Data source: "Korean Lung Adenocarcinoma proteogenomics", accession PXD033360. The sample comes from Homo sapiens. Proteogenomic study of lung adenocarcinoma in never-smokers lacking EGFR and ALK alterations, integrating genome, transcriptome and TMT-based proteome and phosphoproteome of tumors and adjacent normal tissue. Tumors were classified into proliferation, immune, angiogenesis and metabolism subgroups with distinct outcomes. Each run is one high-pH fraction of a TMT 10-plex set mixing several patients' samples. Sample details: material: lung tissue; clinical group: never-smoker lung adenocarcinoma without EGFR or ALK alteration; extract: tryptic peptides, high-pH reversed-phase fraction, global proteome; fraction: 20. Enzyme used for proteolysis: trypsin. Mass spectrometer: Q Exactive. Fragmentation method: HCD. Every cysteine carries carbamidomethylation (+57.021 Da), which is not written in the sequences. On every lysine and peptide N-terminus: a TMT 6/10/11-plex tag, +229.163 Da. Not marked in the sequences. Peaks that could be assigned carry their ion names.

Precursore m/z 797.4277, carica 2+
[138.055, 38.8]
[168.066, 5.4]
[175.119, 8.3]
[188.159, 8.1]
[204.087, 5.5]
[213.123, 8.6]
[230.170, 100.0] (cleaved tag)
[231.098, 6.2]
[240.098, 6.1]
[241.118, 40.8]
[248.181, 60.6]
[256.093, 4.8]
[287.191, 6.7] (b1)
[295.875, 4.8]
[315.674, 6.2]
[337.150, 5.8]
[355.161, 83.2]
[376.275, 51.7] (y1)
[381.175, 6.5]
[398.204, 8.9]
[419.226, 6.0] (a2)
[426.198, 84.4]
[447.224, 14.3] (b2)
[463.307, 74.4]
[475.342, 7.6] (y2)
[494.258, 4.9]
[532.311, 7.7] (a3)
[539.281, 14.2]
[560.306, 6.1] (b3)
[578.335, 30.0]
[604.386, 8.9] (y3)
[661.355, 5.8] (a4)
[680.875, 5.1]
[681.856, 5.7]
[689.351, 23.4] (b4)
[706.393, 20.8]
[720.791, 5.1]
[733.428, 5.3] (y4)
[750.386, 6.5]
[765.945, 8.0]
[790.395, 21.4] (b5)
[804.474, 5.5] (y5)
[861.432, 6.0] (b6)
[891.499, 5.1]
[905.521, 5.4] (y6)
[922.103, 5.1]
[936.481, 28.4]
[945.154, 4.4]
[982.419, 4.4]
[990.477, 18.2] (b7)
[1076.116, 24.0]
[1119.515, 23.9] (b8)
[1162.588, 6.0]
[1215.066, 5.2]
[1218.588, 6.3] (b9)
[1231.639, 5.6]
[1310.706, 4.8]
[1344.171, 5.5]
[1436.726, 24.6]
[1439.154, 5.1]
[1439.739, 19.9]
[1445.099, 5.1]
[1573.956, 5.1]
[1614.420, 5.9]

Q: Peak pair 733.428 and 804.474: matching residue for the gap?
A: A residue mass of 71.037, that of alanine (A), matches the observed gap of 71.046.

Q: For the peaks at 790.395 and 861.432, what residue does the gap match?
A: The spacing of 71.037 matches alanine (A), whose residue mass is 71.037.

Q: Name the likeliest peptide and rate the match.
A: GCLETAEEVK
Probability: 99%

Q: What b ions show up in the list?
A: b1, b2, b3, b4, b5, b6, b7, b8 and b9.